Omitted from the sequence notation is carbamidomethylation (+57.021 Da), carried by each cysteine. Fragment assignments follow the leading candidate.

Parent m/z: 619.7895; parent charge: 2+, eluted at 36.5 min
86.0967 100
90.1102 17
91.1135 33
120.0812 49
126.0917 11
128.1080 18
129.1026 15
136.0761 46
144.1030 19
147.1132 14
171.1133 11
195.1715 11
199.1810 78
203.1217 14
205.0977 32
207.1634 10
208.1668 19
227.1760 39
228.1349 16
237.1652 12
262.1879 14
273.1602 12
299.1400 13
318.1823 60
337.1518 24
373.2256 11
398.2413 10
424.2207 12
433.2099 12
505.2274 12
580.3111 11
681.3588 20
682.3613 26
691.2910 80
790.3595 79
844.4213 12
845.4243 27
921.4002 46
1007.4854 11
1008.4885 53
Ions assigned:
147.1132: y1
505.2274: y4
691.2910: y6
790.3595: y7
921.4002: y8
205.0977: b2
318.1823: b3
129.1026: y1-H2O
171.1133: internal-GL
86.0967: immonium L/I
120.0812: immonium F
What it could be: {"FGLMVADENDK": "confident"}
Modified residues: none
Molecular formula: C53H83N13O19S
Mass error: -0.4 ppm
Measured neutral mass: 1237.564 Da

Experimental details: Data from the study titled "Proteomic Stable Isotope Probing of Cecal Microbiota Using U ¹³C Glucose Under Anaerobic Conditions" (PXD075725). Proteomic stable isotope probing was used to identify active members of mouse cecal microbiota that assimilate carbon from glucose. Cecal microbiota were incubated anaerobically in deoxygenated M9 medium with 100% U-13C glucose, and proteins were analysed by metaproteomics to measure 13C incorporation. Recorded for this sample: organism: mouse cecal microbiota; treatment: 100% U-13C glucose labelling; medium: deoxygenated M9 medium with 0.3 g/L sodium thioglycolate; setting: anaerobic incubation. Protein digestion was performed with trypsin. Mass spectrometer Orbitrap Fusion Lumos, fragmentation HCD.